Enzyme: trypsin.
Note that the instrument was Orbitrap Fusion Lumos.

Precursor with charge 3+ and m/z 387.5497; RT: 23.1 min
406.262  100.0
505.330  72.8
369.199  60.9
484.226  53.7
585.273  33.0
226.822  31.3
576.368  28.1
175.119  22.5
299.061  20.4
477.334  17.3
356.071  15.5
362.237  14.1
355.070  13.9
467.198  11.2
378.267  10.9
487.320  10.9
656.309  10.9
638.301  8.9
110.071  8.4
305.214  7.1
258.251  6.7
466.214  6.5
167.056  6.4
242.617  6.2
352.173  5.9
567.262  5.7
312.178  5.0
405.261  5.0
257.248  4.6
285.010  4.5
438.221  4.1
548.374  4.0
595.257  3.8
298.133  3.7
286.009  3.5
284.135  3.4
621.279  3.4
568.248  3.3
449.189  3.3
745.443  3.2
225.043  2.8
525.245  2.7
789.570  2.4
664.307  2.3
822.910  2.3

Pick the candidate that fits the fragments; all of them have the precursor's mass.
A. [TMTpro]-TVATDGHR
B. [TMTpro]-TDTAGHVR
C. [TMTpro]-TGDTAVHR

Selected: A, [TMTpro]-TVATDGHR. Series b and y, matched ions: 10 for A, 2 for B and 3 for C.

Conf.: firm, 99%
Assigned peaks:
b_1	406.262
b_2	505.330
y_3	369.199
y_4	484.226
y_5	585.273
b_3	576.368
y_1	175.119
a_2	477.334
y_4-NH3	467.198
a_1	378.267
b_2-H2O	487.320
y_6	656.309
y_6-H2O	638.301
immonium H	110.071
whole tag	305.214
y_4-H2O	466.214
y_4++	242.617
y_3-NH3	352.173
y_5-H2O	567.262
y_2	312.178
a_3	548.374
y_5-H2O++	284.135
y_5-NH3	568.248